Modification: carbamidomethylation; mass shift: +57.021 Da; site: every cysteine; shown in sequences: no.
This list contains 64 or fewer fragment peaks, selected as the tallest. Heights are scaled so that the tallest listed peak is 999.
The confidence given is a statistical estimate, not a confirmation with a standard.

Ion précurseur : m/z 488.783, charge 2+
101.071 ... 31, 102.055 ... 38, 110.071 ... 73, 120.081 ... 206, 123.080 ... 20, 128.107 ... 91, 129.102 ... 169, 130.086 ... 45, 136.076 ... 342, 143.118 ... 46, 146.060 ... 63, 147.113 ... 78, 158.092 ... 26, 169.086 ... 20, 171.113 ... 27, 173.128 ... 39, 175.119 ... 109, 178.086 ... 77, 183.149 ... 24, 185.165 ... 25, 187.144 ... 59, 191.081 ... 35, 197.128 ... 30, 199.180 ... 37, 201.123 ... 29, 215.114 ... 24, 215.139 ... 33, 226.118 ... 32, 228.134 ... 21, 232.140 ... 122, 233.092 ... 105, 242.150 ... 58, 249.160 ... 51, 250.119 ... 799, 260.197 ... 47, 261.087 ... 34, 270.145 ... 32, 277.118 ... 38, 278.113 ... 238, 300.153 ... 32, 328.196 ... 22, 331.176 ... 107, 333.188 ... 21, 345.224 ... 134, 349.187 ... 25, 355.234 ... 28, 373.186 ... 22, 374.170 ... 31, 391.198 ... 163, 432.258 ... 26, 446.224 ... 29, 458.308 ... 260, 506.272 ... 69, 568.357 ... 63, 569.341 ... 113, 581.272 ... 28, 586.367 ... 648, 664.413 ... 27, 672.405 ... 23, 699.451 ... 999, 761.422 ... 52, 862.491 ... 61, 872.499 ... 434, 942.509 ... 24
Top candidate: NYLQLLGR
Estimated probability: 0.99
Runners-up: none close
Modified residues: none
Explained intensity: 63%
Bond coverage: 6 of 7
Neutral mass: 975.551 Da
Residues the ladder does not order: N1-Y2
Fragment assignments: 101.071 -> imm(Q); 136.076 -> imm(Y); 143.118 -> internal LG-CO; 158.092 -> y1-NH3+; 171.113 -> internal LG; 175.119 -> y1+; 215.114 -> y2-NH3+; 232.140 -> y2+; 242.150 -> internal LQ; 250.119 -> a2+; 261.087 -> b2-NH3+; 278.113 -> b2+; 328.196 -> y3-NH3+; 345.224 -> y3+; 355.234 -> internal LQL; 373.186 -> b3-H2O+; 374.170 -> b3-NH3+; 391.198 -> b3+; 458.308 -> y4+; 569.341 -> y5-NH3+; 586.367 -> y5+; 699.451 -> y6+

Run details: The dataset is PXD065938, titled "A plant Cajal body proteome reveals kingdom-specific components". In terms of species, the sample is from Nicotiana benthamiana. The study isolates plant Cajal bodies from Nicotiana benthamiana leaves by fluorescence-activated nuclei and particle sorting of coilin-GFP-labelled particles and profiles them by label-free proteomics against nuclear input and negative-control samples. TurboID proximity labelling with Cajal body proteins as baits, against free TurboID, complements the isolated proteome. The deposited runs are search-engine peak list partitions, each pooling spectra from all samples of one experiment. Sample conditions: material: leaf nuclear fractions and isolated Cajal bodies; extract: fluorescence-activated sorted nuclei and particles, crosslink reversed; method: label-free, Orbitrap Exploris 480, top20 HCD; pooled peak list. Proteins were cut into peptides with trypsin. Fragment m/z values are singly charged equivalents where a charge could be assigned, and as recorded otherwise.